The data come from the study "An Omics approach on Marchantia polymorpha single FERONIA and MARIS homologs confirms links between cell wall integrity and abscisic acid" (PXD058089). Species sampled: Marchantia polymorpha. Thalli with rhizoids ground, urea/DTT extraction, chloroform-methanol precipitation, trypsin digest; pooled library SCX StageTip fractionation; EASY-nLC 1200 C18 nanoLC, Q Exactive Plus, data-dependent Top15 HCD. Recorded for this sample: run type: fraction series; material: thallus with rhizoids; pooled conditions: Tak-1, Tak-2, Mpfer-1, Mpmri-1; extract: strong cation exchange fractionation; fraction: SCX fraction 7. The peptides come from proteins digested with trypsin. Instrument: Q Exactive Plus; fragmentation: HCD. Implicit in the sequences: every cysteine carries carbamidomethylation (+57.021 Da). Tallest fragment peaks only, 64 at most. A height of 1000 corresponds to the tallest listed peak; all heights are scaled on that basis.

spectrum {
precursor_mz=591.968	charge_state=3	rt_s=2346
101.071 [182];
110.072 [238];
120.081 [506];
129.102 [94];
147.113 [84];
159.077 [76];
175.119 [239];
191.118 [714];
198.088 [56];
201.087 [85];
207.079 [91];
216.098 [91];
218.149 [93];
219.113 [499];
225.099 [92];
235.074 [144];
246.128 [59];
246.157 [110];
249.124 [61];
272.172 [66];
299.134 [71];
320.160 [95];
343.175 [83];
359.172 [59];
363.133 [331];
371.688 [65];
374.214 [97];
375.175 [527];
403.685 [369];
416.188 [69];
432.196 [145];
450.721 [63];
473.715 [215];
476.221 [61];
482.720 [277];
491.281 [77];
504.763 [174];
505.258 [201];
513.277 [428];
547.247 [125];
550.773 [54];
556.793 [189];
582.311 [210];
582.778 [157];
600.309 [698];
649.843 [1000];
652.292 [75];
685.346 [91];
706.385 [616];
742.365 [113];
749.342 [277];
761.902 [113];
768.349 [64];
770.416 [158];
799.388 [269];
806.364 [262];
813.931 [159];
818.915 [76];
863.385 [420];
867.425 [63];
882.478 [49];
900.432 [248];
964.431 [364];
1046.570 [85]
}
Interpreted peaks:
101.07  Imm-Q
175.12  y1
207.08  a2
235.07  b2
299.13  b3-CH4SO
363.13  b3
476.22  b4
504.76  y9-NH3++
513.28  y9++
556.79  y10++
600.31  y11++
649.84  y12++
685.35  b7-CH4SO
706.39  y13++
749.34  b7
761.90  y14-NH3++
770.42  y14++
813.93  y15++
Top candidate: M(+15.99)SQIVSSPPNTGEVRR
Est. probability: 99%
Other contenders: nothing close
Elemental formula: C72H124N24O26S
Explained intensity: 39%
From protein: peroxidase (AXG93_1847s1510, A0A176VIS0)
Residues: 435-450
Precursor neutral mass: 1772.882 Da
Residues whose order the peaks leave open: P8-R15